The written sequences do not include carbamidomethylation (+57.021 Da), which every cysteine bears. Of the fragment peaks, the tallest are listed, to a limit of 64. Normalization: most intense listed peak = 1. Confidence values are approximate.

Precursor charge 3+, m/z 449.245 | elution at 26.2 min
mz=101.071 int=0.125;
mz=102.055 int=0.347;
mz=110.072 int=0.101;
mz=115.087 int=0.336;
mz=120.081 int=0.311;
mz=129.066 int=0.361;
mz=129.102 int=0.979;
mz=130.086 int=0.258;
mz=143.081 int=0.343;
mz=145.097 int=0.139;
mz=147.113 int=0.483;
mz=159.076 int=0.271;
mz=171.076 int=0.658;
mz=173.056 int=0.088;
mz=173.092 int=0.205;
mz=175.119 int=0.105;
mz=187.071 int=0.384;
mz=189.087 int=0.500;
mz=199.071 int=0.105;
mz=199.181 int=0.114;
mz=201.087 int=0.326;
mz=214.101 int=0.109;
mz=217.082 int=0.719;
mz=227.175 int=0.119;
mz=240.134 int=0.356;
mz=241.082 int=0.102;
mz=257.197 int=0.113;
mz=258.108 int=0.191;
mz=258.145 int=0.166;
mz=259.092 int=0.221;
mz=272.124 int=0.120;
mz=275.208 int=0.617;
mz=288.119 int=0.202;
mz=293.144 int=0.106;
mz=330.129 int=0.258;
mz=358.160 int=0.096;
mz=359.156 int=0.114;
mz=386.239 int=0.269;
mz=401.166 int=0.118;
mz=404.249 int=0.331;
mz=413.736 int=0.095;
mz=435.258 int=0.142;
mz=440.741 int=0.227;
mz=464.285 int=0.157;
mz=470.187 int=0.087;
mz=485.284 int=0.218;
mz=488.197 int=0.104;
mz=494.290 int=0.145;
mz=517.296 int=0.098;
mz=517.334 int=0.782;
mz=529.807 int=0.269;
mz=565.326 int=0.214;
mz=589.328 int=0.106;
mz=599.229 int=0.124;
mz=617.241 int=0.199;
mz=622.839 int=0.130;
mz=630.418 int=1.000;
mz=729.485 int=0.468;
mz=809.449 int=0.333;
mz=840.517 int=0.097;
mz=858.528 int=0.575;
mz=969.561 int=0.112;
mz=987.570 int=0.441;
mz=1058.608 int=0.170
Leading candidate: TDAAEEVLLEKK
Probability correct: 99%
Close rivals: none in contention
PTMs: none | Formula: C58H100N14O22 | Theoretical neutral mass: 1344.7137 Da | Share of listed intensity explained: 81% | Protein match: 3-hydroxyisobutyryl-CoA hydrolase, mitochondrial (HIBCH, Q6NVY1) | Protein positions: 32-43
Assigned peaks:
| m/z | ion |
|---|---|
| 102.055 | imm. E |
| 115.087 | internal-AA-CO |
| 129.102 | y1-H2O |
| 130.086 | y1-NH3 |
| 143.081 | internal-AA |
| 147.113 | y1 |
| 159.076 | internal-DA-CO |
| 173.092 | internal-AE-CO |
| 187.071 | internal-DA |
| 189.087 | a2 |
| 199.071 | b2-H2O |
| 199.181 | internal-LL-CO |
| 201.087 | internal-AE |
| 217.082 | b2 |
| 227.175 | internal-LL |
| 240.134 | internal-EK-H2O |
| 241.082 | internal-EE-H2O |
| 257.197 | y2-H2O |
| 258.108 | internal-DAA |
| 258.145 | internal-EK |
| 259.092 | internal-EE |
| 272.124 | internal-AAE |
| 275.208 | y2 |
| 288.119 | b3 |
| 330.129 | internal-AEE |
| 358.160 | internal-EEV |
| 359.156 | b4 |
| 386.239 | y3-H2O |
| 401.166 | internal-AAEE |
| 404.249 | y3 |
| 470.187 | b5-H2O |
| 485.284 | y8-H2O^2 |
| 488.197 | b5 |
| 494.290 | y8^2 |
| 517.334 | y4 |
| 529.807 | y9^2 |
| 565.326 | y10^2 |
| 599.229 | b6-H2O |
| 617.241 | b6 |
| 622.839 | y11^2 |
| 630.418 | y5 |
| 729.485 | y6 |
| 840.517 | y7-H2O |
| 858.528 | y7 |
| 969.561 | y8-H2O |
| 987.570 | y8 |
| 1058.608 | y9 |

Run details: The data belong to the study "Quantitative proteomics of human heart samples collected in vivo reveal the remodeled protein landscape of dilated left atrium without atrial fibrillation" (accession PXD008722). Biological source: Homo sapiens. Sample conditions: material: right atrium biopsy; clinical group: mitral valve regurgitation; fraction: 8. Digestion: trypsin. Which instrument and fragmentation? Q Exactive and HCD.